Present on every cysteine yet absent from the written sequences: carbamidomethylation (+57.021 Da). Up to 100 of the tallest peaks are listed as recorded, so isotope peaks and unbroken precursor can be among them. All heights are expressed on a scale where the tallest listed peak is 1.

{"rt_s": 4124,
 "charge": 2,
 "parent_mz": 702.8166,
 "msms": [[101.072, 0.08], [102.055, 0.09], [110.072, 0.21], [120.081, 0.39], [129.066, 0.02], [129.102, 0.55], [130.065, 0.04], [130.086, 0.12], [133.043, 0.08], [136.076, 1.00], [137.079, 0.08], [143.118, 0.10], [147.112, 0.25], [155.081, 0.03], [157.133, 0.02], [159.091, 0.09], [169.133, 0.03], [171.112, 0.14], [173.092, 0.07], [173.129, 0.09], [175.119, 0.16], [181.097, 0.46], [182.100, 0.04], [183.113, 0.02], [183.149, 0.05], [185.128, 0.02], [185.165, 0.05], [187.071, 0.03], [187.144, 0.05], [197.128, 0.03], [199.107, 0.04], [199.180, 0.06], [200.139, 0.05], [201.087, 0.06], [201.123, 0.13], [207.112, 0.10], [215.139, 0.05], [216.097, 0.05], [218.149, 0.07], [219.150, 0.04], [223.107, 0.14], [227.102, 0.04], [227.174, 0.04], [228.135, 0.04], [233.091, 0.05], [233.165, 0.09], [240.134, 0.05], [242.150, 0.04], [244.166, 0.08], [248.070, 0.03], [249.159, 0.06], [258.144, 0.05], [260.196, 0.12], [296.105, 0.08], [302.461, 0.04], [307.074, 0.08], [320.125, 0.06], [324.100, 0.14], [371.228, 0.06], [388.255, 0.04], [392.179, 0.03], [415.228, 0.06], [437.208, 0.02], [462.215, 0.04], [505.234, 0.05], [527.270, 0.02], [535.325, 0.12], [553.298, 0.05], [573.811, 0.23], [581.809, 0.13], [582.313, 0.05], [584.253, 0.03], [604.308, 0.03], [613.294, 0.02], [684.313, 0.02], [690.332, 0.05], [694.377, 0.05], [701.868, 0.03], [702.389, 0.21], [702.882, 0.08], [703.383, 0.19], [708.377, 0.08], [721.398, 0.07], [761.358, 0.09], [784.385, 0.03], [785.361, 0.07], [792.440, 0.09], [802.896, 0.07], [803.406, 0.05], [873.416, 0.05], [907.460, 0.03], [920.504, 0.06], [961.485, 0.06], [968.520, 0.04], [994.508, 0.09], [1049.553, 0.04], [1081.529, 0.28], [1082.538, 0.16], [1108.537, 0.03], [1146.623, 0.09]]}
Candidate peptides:
1. YCSSDAWFQIK, very strong
Modifications: only the fixed ones
Formula: C64H89N15O19S
Calculated mass: 1403.6180 Da
Precursor error: +0.5 ppm
Matched intensity: 42%
Backbone bonds with an ion: 9 of 10
Precursor neutral mass: 1403.619 Da
Identified fragments:
101.072	Imm-Q
120.081	Imm-F
129.102	y1-H2O
130.086	y1-NH3
133.043	Imm-C(cam)
136.076	Imm-Y
137.079	Imm-Y M+1
147.112	y1
159.091	Imm-W
260.196	y2
296.105	a2
324.100	b2
371.228	y3-NH3
388.255	y3
462.215	int WFQ
535.325	y4
721.398	y5
792.440	y6
907.460	y7
994.508	y8
1081.529	y9
1082.538	y9 M+1

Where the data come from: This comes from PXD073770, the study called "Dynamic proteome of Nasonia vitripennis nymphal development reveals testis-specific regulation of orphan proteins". The material is from Nasonia vitripennis. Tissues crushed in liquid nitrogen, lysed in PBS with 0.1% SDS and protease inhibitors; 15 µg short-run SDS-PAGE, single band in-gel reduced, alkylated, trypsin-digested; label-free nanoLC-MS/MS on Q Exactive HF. Proteins were subjected to digestion with trypsin. Measured on Q Exactive HF.